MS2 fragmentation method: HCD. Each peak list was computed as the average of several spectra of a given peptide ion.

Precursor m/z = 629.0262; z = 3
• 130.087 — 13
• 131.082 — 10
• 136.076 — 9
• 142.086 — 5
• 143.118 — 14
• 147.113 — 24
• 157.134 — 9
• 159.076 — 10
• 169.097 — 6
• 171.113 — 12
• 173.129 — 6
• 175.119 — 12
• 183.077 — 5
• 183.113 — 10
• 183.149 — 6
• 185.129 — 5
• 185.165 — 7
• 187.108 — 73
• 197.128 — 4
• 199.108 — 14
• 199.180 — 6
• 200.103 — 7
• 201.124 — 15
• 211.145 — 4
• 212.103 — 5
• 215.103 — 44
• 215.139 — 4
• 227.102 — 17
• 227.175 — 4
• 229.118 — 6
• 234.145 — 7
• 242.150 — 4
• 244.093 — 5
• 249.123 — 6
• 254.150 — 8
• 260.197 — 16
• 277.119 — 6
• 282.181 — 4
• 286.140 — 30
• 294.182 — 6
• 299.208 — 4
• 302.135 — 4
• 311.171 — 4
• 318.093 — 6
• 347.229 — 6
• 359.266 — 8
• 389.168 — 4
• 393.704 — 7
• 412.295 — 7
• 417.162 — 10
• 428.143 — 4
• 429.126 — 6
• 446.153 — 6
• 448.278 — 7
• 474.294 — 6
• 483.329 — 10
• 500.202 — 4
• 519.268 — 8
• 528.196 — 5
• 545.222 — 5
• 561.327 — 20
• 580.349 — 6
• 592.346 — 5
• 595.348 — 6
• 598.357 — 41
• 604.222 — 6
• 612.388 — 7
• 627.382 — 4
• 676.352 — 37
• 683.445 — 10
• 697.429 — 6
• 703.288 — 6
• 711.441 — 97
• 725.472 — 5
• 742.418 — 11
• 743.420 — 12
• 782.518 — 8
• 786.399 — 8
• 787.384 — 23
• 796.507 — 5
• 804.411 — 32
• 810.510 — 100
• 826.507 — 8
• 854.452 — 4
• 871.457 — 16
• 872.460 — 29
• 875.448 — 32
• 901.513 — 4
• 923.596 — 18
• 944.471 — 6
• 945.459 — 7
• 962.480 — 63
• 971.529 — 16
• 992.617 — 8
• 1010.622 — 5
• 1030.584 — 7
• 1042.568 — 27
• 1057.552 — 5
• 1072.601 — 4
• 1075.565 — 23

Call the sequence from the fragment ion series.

Converting the precursor at m/z 629.0262 (3+) to neutral mass gives 1884.057 Da.

Stepping through the y ions from the C-terminus, beginning from water plus a proton (19.018):
y1 147.113: +128.095 = K
y2 260.197: +113.084 = L/I
y3 359.266: +99.069 = V
y4 474.294: +115.028 = D
y5 561.327: +87.033 = S
y6 676.352: +115.025 = D
y7 804.411: +128.059 = Q
y8 875.448: +71.037 = A
y9 962.480: +87.032 = S
y10 1075.565: +113.085 = L/I
Remaining mass between the last y ion and MH+: 809.50 = a gap, left open

b ladder from the N-terminus, baseline proton = 1.007:
b(n) 299.208: +298.201 = a gap, left open
b(n) 412.295: +113.087 = L/I
b(n) 483.329: +71.034 = A
b(n) 598.357: +115.028 = D
b(n) 711.441: +113.084 = L/I
b(n) 810.510: +99.069 = V
b(n) 923.596: +113.086 = L/I
b(n) 1010.622: +87.026 = S

Combined: (298.201 Da)LADLVLSAQDSDVLK. These steps give only the mass of each gap. Leu and Ile weigh the same, so both are written L.

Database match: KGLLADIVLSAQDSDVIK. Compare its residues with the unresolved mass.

The gap of 298.201 is KGL, calculated 298.200.
The peptide's calculated mass is 1884.057 Da.

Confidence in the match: 99%
Matched peaks: 130.087 = y1-NH3+, 131.082 = internal SA-CO, 143.118 = internal GL-CO, 147.113 = y1+, 157.134 = internal LA-CO, 159.076 = internal SA, 169.097 = b2-NH3+, 171.113 = internal GL, 173.129 = internal LS-CO, 183.113 = internal LS-H2O, 185.129 = internal LA, 187.108 = internal DV-CO, 199.180 = internal LL-CO, 200.103 = internal AQ, 201.124 = internal LS, 215.103 = internal DV, 227.175 = internal LL, 229.118 = internal DI, 244.093 = internal QD, 260.197 = y2+, 282.181 = b3-NH3+, 299.208 = b3+, 302.135 = internal SDV, 318.093 = internal DSD, 359.266 = y3+, 393.704 = y7-H2O++, 412.295 = b4+, 417.162 = internal DSDV, 446.153 = internal QDSD, 474.294 = y4+, 483.329 = b5+, 561.327 = y5+, 580.349 = b6-H2O+, 598.357 = b6+, 676.352 = y6+, 683.445 = a7+, 711.441 = b7+, 782.518 = a8+, 786.399 = y7-H2O+, 787.384 = y7-NH3+, 804.411 = y7+, 810.510 = b8+, 875.448 = y8+, 923.596 = b9+, 944.471 = y9-H2O+, 945.459 = y9-NH3+, 962.480 = y9+, 992.617 = b10-H2O+, 1010.622 = b10+, 1057.552 = y10-H2O+, 1075.565 = y10+